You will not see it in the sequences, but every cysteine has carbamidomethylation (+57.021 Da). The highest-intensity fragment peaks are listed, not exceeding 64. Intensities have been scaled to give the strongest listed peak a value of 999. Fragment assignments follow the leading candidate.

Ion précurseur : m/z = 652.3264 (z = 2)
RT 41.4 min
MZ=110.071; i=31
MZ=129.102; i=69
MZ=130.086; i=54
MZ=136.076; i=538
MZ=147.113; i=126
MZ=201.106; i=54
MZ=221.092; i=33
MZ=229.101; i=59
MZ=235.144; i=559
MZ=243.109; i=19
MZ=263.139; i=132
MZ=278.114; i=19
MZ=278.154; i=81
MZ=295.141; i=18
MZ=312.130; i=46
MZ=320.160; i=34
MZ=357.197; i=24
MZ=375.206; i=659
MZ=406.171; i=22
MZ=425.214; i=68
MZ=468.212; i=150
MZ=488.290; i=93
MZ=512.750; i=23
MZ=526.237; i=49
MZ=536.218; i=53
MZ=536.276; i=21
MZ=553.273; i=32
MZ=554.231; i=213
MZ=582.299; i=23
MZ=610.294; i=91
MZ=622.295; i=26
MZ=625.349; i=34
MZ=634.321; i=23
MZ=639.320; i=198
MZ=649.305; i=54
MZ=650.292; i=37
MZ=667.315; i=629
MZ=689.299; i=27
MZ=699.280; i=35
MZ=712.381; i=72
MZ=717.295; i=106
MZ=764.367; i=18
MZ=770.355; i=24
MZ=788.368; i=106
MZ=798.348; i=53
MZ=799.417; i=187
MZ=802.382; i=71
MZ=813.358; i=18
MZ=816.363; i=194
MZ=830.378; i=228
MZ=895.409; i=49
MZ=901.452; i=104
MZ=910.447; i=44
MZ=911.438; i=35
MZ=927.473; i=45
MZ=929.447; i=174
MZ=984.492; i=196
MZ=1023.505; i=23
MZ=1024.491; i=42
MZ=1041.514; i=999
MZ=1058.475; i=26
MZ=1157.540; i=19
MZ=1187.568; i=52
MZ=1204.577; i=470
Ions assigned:
- 1041.51: y10+
- 375.21: y3+
- 235.14: a2+
- 136.08: Y immonium
- 1204.58: y11+
- 984.49: y9+
- 816.36: b8+
- 799.42: y7+
- 929.45: b9+
- 263.14: b2+
- 147.11: y1+
- 788.37: a8+
- 901.45: a9+
- 488.29: y4+
- 278.15: y2+
- 712.38: y6+
- 129.10: y1-H2O+
- 425.21: int SSHI
- 229.10: int PM
- 201.11: int PM-CO
- 130.09: y1-NH3+
- 798.35: b8-H2O+
- 312.13: int SSH
- 927.47: y8+
- 910.45: y8-NH3+
- 1024.49: y10-NH3+
- 911.44: b9-H2O+
- 320.16: b3+
- 625.35: y5+
- 221.09: int YG
- 110.07: H immonium
- 357.20: y3-H2O+
- 512.75: y10-NH3++
- 1023.51: y10-H2O+
- 406.17: int YGGQ
- 243.11: int GGQ
- 1157.54: b11+
- 278.11: int YGG
Candidate sequences:
  VYGGQSSHIPMK - 0.99
Modifications: none
Monoisotopic mass: 1302.6391 Da
Backbone bonds with an ion: 11 of 11
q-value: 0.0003
Order not shown by the fragments: none

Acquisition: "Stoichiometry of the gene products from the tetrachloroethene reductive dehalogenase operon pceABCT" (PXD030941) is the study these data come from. Cell-free extracts and soluble and membrane fractions from cultures grown on H2 with tetrachloroethene were analysed by discovery shotgun proteomics. These runs guided peptide selection for a targeted, heavy-peptide quantification. For digestion, trypsin was used. The instrument was Orbitrap Exploris 480.